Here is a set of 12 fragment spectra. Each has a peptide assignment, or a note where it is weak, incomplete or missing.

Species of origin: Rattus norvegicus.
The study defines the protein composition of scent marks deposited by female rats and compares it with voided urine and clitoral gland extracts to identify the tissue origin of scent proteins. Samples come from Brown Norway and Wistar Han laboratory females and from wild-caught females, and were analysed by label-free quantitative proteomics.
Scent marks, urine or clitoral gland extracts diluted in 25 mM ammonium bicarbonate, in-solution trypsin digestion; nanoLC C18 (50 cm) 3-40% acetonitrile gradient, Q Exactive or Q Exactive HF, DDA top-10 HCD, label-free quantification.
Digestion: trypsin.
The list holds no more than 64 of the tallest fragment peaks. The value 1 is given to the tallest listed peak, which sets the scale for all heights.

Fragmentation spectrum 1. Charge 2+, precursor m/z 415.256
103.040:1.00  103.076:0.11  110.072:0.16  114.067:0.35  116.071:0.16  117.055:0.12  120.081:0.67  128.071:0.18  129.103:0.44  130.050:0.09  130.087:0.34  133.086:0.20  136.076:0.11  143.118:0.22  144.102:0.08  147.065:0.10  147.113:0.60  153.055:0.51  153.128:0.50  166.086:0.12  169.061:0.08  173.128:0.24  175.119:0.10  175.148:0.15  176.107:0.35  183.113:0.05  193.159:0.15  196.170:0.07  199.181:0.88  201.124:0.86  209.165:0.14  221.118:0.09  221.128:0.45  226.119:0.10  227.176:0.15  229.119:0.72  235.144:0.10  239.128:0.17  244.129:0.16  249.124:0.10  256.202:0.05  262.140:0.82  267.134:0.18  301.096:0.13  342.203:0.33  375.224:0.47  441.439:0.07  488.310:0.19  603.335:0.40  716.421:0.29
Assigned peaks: 147.113 is y1 +K; 262.140 is y2 +D; 375.224 is y3 +L; 488.310 is y4 +I; 603.335 is y5 +D; 716.421 is y6 +L; 227.176 is b2 +IL; 342.203 is b3 +D; 129.103 is y1-H2O; 130.087 is y1-NH3; 244.129 is y2-H2O; 209.165 is b2-H2O; 199.181 is a2
Potential peptides:
1. ILDILDK | firm
Formula: C38H68N8O12 | Theoretical neutral mass: 828.4957 Da

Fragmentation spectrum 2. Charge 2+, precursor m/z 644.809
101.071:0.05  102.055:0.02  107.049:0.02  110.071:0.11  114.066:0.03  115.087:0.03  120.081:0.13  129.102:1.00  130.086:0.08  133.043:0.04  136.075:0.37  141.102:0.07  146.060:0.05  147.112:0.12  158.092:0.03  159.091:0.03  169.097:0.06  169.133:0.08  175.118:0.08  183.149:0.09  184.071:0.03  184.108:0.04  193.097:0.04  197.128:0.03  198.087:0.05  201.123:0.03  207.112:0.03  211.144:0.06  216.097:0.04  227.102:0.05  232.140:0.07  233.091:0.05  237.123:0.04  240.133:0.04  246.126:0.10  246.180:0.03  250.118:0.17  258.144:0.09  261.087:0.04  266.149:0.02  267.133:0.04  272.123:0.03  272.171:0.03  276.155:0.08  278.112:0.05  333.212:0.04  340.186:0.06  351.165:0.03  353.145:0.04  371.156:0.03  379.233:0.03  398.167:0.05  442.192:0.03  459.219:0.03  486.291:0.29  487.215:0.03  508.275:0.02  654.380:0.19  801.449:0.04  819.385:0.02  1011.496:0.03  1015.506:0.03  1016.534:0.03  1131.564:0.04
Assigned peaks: 147.112 is y1 +K; 246.180 is y2 +V; 333.212 is y3 +S; 1011.496 is y9; 278.112 is b2 +NY; 129.102 is y1-H2O; 130.086 is y1-NH3; 261.087 is b2-NH3; 250.118 is a2; 102.055 is immonium E; 136.075 is immonium Y
Potential peptides:
1. NYATDYVESVK | speculative

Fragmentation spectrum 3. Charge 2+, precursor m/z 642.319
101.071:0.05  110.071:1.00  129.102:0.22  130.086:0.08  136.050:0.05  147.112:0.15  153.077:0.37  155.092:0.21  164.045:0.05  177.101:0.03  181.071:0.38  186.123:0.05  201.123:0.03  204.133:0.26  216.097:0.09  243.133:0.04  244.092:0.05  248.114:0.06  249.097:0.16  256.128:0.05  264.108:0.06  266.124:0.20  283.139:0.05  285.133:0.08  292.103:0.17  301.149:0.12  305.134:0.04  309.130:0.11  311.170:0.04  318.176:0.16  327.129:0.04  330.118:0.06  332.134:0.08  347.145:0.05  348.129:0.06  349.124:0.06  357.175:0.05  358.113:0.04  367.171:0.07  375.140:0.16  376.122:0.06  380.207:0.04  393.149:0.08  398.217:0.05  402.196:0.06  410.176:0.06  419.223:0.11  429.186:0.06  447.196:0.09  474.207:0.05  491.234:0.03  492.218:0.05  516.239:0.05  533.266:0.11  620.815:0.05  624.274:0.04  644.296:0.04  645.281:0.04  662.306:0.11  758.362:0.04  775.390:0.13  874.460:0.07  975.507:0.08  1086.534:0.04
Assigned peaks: 147.112 is y1 +K; 204.133 is y2 +G; 318.176 is y3 +N; 419.223 is y4 +T; 533.266 is y5 +N; 662.306 is y6 +E; 775.390 is y7 +L; 874.460 is y8 +V; 975.507 is y9 +T; 181.071 is b1 +[Carbamyl]-H; 309.130 is b2 +Q; 410.176 is b3 +T; 129.102 is y1-H2O; 130.086 is y1-NH3; 186.123 is y2-H2O; 301.149 is y3-NH3; 402.196 is y4-NH3; 516.239 is y5-NH3; 644.296 is y6-H2O; 645.281 is y6-NH3; 758.362 is y7-NH3; 1086.534 is y10-NH3; 292.103 is b2-NH3; 393.149 is b3-NH3; 491.234 is b4-H2O; 492.218 is b4-NH3; 153.077 is a1; 201.123 is internal-TV; 216.097 is internal-NT; 243.133 is internal-LE; 244.092 is internal-EN; 357.175 is internal-LEN; 101.071 is immonium Q; 110.071 is immonium H
Potential peptides:
1. [Carbamyl]-HQTVLENTNGK | good
Formula: C52H86N18O20 | Theoretical neutral mass: 1282.6266 Da

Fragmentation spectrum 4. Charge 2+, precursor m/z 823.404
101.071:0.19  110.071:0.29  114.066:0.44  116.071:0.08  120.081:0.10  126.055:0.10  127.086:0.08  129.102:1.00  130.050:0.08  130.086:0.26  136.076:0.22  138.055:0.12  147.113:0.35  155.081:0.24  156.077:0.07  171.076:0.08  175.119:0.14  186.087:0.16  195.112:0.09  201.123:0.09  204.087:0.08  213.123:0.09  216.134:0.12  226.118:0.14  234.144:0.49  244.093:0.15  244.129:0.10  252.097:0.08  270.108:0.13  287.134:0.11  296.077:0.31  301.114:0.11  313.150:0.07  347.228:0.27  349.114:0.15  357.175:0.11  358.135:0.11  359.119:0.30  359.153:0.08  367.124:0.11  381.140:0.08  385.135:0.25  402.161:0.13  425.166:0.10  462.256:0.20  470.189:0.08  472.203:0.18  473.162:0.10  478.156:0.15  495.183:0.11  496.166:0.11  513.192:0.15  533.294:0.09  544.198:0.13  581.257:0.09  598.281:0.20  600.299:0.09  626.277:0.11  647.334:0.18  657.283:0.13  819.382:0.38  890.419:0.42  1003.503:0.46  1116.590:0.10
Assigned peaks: 147.113 is y1 +K; 234.144 is y2 +S; 347.228 is y3 +L; 462.256 is y4 +D; 533.294 is y5 +A; 647.334 is y6 +N; 819.382 is y8 +GD; 890.419 is y9 +A; 1003.503 is y10 +L; 1116.590 is y11 +I; 287.134 is b2 +[Carbamyl]-KD; 402.161 is b3 +D; 129.102 is y1-H2O; 130.086 is y1-NH3; 216.134 is y2-H2O; 270.108 is b2-NH3; 385.135 is b3-NH3; 513.192 is b4-NH3; 626.277 is b5-NH3; 244.093 is internal-AGD; 301.114 is internal-DNA; 357.175 is internal-DQI; 358.135 is internal-AGDN; 359.119 is internal-DDQ; 472.203 is internal-DDQI; 101.071 is immonium Q
Potential peptides:
1. [Carbamyl]-KDDQILAGDNADLSK | good
2. K[Carbamyl]DDQILAGDNADLSK | speculative
Formula: C67H112N20O28 | Theoretical neutral mass: 1644.7955 Da

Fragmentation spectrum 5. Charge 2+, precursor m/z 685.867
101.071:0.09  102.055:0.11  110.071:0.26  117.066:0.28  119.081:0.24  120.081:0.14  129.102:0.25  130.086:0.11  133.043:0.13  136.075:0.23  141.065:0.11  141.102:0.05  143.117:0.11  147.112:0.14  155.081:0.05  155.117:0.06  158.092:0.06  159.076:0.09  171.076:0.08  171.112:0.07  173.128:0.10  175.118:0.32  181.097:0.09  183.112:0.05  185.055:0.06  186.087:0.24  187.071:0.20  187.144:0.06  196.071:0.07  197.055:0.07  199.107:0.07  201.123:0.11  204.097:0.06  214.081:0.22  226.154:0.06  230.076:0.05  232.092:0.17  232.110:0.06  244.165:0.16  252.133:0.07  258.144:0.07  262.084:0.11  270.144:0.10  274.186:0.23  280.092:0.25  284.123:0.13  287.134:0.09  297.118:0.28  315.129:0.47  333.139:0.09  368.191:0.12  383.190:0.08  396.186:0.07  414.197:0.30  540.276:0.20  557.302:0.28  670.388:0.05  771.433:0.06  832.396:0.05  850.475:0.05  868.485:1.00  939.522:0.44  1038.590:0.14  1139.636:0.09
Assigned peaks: 175.118 is y1 +R; 274.186 is y2 +V; 557.302 is y5 +PGE; 670.388 is y6 +L; 771.433 is y7 +T; 868.485 is y8 +P; 939.522 is y9 +A; 1038.590 is y10 +V; 1139.636 is y11 +T; 232.092 is b2 +[Carbamidomethyl]-SS; 333.139 is b3 +T; 158.092 is y1-NH3; 540.276 is y5-NH3; 850.475 is y8-H2O; 214.081 is b2-H2O; 315.129 is b3-H2O; 414.197 is b4-H2O; 117.066 is a1; 204.097 is a2; 143.117 is internal-VA-CO; 155.081 is internal-PG; 159.076 is internal-GE-CO; 171.112 is internal-VA; 173.128 is internal-TV-CO; 181.097 is internal-PT-H2O; 183.112 is internal-TV-H2O; 187.071 is internal-GE; 199.107 is internal-PT; 201.123 is internal-TV; 252.133 is internal-APT-H2O; 270.144 is internal-APT; 284.123 is internal-PGE; 383.190 is internal-PGEV; 102.055 is immonium E
Potential peptides:
1. [Carbamidomethyl]-SSTVAPTLPGEVR | fair

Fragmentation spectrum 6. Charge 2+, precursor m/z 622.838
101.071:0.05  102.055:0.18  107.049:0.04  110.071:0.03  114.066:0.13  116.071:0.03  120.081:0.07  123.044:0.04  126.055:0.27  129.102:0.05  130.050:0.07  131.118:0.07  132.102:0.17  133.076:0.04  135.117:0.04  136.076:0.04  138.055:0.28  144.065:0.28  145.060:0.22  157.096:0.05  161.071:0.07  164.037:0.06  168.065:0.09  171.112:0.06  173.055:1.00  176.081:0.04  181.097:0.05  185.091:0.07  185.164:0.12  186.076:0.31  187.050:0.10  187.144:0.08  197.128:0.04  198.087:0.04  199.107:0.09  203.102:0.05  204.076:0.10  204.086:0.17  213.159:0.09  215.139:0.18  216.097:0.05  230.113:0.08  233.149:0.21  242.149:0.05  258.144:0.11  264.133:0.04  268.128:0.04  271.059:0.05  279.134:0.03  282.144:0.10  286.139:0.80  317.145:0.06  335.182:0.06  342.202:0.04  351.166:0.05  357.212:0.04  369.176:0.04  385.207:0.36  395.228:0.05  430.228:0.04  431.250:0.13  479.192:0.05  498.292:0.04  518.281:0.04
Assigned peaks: 132.102 is y1 +L; 233.149 is y2 +T; 431.250 is y4 +PT; 518.281 is y5 +S; 173.055 is b2 +GD; 286.139 is b3 +I; 385.207 is b4 +V; 498.292 is b5 +L; 215.139 is y2-H2O; 268.128 is b3-H2O; 145.060 is a2; 258.144 is a3; 357.212 is a4; 157.096 is internal-SP-CO; 171.112 is internal-PT-CO; 181.097 is internal-PT-H2O; 185.091 is internal-SP; 185.164 is internal-IV-CO; 198.087 is internal-QS-H2O; 199.107 is internal-PT; 203.102 is internal-TT; 213.159 is internal-IV; 216.097 is internal-QS; 230.113 is internal-TQ; 317.145 is internal-TQS; 430.228 is internal-LTQS; 101.071 is immonium Q
Potential peptides:
1. GDIVLTQSPTTL | firm
Formula: C54H93N13O20 | Theoretical neutral mass: 1243.6660 Da

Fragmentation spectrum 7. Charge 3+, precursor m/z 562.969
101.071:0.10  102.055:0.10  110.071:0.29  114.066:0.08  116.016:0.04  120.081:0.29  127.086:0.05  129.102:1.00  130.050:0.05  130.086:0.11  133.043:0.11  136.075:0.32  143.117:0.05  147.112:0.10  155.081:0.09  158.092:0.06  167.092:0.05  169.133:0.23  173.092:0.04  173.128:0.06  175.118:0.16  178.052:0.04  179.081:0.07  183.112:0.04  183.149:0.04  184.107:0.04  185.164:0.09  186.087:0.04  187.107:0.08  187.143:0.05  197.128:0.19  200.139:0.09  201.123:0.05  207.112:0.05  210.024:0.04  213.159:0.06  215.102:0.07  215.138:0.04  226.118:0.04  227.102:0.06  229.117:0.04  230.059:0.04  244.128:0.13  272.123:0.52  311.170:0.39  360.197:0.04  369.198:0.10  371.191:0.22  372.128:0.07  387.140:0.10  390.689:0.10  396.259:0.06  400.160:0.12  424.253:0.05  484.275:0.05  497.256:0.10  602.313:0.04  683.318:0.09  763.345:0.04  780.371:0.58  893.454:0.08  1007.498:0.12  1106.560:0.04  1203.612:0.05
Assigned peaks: 175.118 is y1 +R; 360.197 is y3 +GQ; 497.256 is y4 +H; 683.318 is y6 +GE; 780.371 is y7 +P; 390.689 is y7^2; 893.454 is y8 +L; 1007.498 is y9 +N; 1106.560 is y10 +V; 1203.612 is y11 +P; 602.313 is y11^2; 272.123 is b2 +[Carbamidomethyl]-VD; 371.191 is b3 +V; 484.275 is b4 +L; 158.092 is y1-NH3; 763.345 is y7-NH3; 129.102 is a1; 244.128 is a2; 127.086 is internal-PG-CO; 155.081 is internal-PG; 169.133 is internal-PV-CO; 185.164 is internal-VL-CO; 186.087 is internal-GQ; 187.107 is internal-DV-CO; 197.128 is internal-PV; 213.159 is internal-VL; 215.102 is internal-DV; 311.170 is internal-PVN; 424.253 is internal-LPVN; 101.071 is immonium Q; 102.055 is immonium E; 110.071 is immonium H
Potential peptides:
1. [Carbamidomethyl]-VDVLPVNLPGEHGQR | fair
2. VD[Carbamidomethyl]VLPVNLPGEHGQR | speculative

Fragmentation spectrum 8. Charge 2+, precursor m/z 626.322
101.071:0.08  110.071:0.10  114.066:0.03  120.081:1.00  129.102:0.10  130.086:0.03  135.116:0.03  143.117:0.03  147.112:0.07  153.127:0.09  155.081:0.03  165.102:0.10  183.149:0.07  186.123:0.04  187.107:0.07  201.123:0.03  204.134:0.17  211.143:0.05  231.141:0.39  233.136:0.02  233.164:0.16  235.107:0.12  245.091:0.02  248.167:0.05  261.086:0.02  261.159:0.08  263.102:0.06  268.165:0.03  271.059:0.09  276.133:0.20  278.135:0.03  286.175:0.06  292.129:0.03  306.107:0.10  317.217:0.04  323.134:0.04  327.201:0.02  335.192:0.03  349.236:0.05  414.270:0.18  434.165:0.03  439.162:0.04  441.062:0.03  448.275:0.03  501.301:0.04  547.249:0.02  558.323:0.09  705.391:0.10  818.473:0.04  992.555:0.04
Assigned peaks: 147.112 is y1 +K; 204.134 is y2 +G; 317.217 is y3 +L; 414.270 is y4 +P; 501.301 is y5 +S; 558.323 is y6 +G; 705.391 is y7 +F; 818.473 is y8 +L; 306.107 is b2 +[Carbamyl]-DF; 434.165 is b3 +Q; 547.249 is b4 +L; 129.102 is y1-H2O; 130.086 is y1-NH3; 186.123 is y2-H2O; 187.107 is y2-NH3; 183.149 is internal-PL-CO; 211.143 is internal-PL; 233.164 is internal-LF-CO; 261.159 is internal-LF; 268.165 is internal-PLG; 276.133 is internal-FQ; 292.129 is internal-FGS; 101.071 is immonium Q; 120.081 is immonium F
Potential peptides:
1. [Carbamyl]-DFQLFGSPLGK | fair

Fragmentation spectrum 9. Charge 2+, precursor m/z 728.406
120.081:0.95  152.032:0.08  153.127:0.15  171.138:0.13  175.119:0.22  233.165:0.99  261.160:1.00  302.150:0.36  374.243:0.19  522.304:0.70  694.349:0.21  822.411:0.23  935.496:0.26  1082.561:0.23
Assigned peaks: 175.119 is y1 +R; 522.304 is y4 +SIF; 694.349 is y6 +GN[Deamidated]; 822.411 is y7 +Q; 935.496 is y8 +L; 1082.561 is y9 +F; 261.160 is b2 +FL; 374.243 is b3 +I; 233.165 is a2; 120.081 is immonium F
Potential peptides:
1. FLIFLQGN[Deamidated]SIFR | firm
Formula: C71H106N16O17 | Theoretical neutral mass: 1454.7922 Da

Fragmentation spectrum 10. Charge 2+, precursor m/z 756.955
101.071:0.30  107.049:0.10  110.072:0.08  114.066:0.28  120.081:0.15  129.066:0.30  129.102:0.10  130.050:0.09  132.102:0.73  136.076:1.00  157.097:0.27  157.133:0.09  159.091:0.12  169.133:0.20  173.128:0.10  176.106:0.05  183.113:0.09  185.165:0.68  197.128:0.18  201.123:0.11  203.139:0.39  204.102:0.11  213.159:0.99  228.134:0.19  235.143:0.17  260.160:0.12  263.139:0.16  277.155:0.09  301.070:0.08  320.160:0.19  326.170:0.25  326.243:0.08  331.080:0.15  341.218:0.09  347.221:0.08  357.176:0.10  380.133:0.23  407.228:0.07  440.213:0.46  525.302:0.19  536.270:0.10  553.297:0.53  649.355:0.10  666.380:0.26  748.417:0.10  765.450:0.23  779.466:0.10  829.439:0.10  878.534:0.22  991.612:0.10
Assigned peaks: 132.102 is y1 +L; 203.139 is y2 +A; 260.160 is y3 +G; 213.159 is b2 +VL; 326.243 is b3 +L; 765.450 is b7; 878.534 is b8 +I; 991.612 is b9 +L; 341.218 is y4-H2O; 748.417 is b7-NH3; 185.165 is a2; 101.071 is internal-GA-CO; 129.066 is internal-GA; 129.102 is internal-VG-CO; 157.097 is internal-VG; 169.133 is internal-PV-CO; 197.128 is internal-PV; 228.134 is internal-NI; 235.143 is internal-YV-CO; 263.139 is internal-YV; 277.155 is internal-LY; 320.160 is internal-YVG; 326.170 is internal-PVE; 357.176 is internal-ENI; 440.213 is internal-PVEN; 553.297 is internal-PVENI; 666.380 is internal-PVENIL; 136.076 is immonium Y
Potential peptides:
1. VLLPVENILYVGAL | firm
Formula: C73H121N15O19 | Theoretical neutral mass: 1511.8963 Da

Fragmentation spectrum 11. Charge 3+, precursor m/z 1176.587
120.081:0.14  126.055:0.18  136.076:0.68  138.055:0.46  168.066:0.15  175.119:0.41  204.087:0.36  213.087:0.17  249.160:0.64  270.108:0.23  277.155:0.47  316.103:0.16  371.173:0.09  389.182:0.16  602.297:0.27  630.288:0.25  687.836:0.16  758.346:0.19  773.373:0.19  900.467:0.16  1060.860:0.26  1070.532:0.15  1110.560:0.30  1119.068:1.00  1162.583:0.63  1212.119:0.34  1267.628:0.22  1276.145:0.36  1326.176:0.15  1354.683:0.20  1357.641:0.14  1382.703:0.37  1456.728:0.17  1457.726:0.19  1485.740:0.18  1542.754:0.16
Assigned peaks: 175.119 is y1 +R; 773.373 is y5; 687.836 is y10^2; 900.467 is y14^2; 1070.532 is y17^2 +PNE; 1119.068 is y18^2 +P; 1162.583 is y19^2 +S; 1212.119 is y20^2 +V; 1276.145 is y21^2 +Q; 1382.703 is y24^2 +GGV; 1060.860 is y28^3; 277.155 is b2 +YL; 1485.740 is b15; 1357.641 is y10-NH3; 1110.560 is y18-NH3^2; 1267.628 is y21-NH3^2; 249.160 is a2; 213.087 is internal-PN[Deamidated]; 270.108 is internal-PN[Deamidated]G; 120.081 is immonium F; 136.076 is immonium Y
Potential peptides:
1. YLAPN[Deamidated]GFGGVQVSPPNENIVVNSPFRPWWER | good
Formula: C164H235N43O45 | Theoretical neutral mass: 3526.7422 Da

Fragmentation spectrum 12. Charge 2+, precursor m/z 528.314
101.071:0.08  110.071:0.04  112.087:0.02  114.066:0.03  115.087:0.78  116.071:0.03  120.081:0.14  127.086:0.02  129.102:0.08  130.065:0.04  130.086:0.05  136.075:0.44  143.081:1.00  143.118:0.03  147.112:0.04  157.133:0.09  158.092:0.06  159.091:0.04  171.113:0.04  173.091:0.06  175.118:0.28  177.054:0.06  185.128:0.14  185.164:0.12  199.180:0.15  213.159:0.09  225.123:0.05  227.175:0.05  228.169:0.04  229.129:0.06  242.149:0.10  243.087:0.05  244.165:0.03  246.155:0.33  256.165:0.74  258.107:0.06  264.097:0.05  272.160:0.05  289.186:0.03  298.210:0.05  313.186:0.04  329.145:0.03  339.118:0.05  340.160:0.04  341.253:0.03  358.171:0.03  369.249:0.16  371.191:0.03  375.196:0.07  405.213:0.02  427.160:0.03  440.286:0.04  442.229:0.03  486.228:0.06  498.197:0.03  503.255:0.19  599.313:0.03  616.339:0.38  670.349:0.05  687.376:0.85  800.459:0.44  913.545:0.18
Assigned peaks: 175.118 is y1 +R; 246.155 is y2 +A; 687.376 is y7; 800.459 is y8 +L; 913.545 is y9 +L; 143.081 is b1 +[Carbamyl]-V; 256.165 is b2 +L; 369.249 is b3 +L; 158.092 is y1-NH3; 229.129 is y2-NH3; 670.349 is y7-NH3; 115.087 is a1; 228.169 is a2; 341.253 is a3; 157.133 is internal-LA-CO; 185.128 is internal-LA; 199.180 is internal-LL-CO; 227.175 is internal-LL; 242.149 is internal-LAG; 313.186 is internal-LAGA; 371.191 is internal-ELAG; 112.087 is immonium R-NH3
Potential peptides:
1. [Carbamyl]-VLLELAGAAR | good
Formula: C46H82N14O14 | Theoretical neutral mass: 1054.6135 Da